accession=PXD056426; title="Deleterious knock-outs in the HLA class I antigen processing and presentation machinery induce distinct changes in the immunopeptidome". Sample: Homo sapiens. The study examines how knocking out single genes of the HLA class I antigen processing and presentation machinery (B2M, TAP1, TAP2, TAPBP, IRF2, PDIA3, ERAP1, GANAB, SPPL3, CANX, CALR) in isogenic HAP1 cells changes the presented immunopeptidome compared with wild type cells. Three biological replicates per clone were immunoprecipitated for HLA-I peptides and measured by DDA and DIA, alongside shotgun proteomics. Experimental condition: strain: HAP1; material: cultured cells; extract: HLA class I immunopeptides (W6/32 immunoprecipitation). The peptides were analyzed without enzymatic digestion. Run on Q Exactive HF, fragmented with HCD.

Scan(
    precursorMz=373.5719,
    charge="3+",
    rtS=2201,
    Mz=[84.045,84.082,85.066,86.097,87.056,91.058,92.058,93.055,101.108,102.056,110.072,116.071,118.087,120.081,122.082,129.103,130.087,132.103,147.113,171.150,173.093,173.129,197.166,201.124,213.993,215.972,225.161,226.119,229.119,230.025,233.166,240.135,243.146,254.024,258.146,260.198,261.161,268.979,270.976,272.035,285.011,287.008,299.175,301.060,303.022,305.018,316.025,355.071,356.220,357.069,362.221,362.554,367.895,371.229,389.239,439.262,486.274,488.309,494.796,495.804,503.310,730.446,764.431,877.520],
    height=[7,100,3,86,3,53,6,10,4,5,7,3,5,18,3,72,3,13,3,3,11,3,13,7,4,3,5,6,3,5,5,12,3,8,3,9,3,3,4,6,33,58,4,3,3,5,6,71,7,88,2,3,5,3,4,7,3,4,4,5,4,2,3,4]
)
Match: KIFNKVEKI - 0.99
Mods: none; Calculated mass: 1117.6859 Da; Mass error: +7.1 ppm; Matched intensity: 34%; Cleavages seen: 6 of 8; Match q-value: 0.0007; Species: Homo sapiens
Peak identities: 132.103 y1 +I, 260.198 y2 +K, 389.239 y3 +E, 488.309 y4 +V, 877.520 y7 +FNK, 439.262 y7(2+), 495.804 y8(2+) +I, 371.229 y3-H2O, 225.161 b2-NH3, 486.274 b4-NH3, 243.146 b4-H2O(2+), 101.108 a1, 367.895 p-NH3(3+), 84.045 immonium E-H2O, 84.082 immonium K-NH3, 86.097 immonium L/I, 87.056 immonium N, 102.056 immonium E, 120.081 immonium F